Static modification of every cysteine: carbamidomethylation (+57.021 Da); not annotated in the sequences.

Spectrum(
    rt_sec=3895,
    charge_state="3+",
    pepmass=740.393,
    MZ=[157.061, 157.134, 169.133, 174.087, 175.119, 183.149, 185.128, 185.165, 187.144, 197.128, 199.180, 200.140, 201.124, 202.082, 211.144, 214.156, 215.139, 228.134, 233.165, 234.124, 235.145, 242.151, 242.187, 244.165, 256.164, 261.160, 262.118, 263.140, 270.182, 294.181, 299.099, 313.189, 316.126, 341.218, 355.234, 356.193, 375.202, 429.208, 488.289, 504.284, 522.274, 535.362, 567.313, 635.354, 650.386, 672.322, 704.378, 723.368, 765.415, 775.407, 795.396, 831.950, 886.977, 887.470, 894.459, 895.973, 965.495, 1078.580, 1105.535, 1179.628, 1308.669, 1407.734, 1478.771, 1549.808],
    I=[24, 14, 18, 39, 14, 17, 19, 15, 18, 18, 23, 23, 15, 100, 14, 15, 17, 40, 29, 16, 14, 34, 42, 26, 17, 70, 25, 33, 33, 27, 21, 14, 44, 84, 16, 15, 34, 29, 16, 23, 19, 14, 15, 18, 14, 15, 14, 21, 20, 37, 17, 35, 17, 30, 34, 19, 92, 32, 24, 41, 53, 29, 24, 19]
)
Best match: NSNLQLAAVETIAEDDKIFK (confidence 99%)
Modifications: none; Formula: C97H159N25O34; Explained intensity: 71%; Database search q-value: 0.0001; Protein match: C-type lectin domain-containing protein (PSYICH_LOCUS7859, A0A9P0CV52); Position in protein: 54-73; Organism: Psylliodes chrysocephalus
Annotated peaks: 157.134 int. LA-CO | 174.087 a2 | 185.128 int. LA | 187.144 int. TI-CO | 197.128 int. TI-H2O | 200.140 int. NL-CO | 202.082 b2 | 214.156 int. LQ-CO | 215.139 int. TI | 228.134 int. NL | 233.165 int. IF-CO | 242.151 int. LQ | 242.187 int. KI | 256.164 int. LAA | 261.160 int. IF | 294.181 y2 | 299.099 b3-NH3 | 313.189 int. QLA | 316.126 b3 | 355.234 int. LQL | 356.193 int. NLQ | 429.208 b4 | 504.284 int. DKIF | 535.362 y4 | 635.354 y17^3 | 650.386 y5 | 704.378 y12^2 | 765.415 y6 | 775.407 y14^2 | 795.396 b8-NH3 | 831.950 y15^2 | 886.977 y16-H2O^2 | 887.470 y16-NH3^2 | 894.459 y7 | 895.973 y16^2 | 965.495 y8 | 1078.580 y9 | 1179.628 y10 | 1308.669 y11 | 1407.734 y12 | 1478.771 y13 | 1549.808 y14

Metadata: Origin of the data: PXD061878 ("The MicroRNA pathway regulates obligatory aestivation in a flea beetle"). The biological source of the sample is Psylliodes chrysocephalus. Peptides were produced with trypsin as the protease. The fragmentation method was HCD, and the measurements were made on Q Exactive.